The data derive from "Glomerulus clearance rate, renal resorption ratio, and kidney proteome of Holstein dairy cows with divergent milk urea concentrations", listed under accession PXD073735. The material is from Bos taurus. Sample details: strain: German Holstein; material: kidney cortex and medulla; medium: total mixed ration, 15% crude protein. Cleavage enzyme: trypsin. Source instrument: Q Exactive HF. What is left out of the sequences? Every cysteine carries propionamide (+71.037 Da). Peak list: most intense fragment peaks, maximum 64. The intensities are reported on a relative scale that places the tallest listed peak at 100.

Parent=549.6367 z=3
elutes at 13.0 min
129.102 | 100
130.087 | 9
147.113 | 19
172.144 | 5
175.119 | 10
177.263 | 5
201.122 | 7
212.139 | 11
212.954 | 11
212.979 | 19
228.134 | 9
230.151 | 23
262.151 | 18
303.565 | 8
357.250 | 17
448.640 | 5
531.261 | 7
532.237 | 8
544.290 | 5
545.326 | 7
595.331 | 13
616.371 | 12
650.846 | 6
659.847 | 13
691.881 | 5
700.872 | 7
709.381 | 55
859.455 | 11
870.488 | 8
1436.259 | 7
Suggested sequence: TKVETTKNEASTPLK
Chance of being right: 99%
Alternative assignments: none in contention
Mods: none; Monoisotopic mass: 1645.8887 Da; Error: -0.2 ppm; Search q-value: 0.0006; Taxon: Bos taurus; Order taken from the database: T1-K2, T5-K7, N8-E9, S11-T12, P13-L14
Ions assigned: 147.113 y1 | 357.250 y3 | 545.326 y5 | 616.371 y6 | 859.455 y8 | 595.331 y11²⁺ | 659.847 y12²⁺ | 709.381 y13²⁺ | 230.151 b2 | 129.102 y1-H2O | 130.087 y1-NH3 | 650.846 y12-H2O²⁺ | 700.872 y13-NH3²⁺ | 212.139 b2-H2O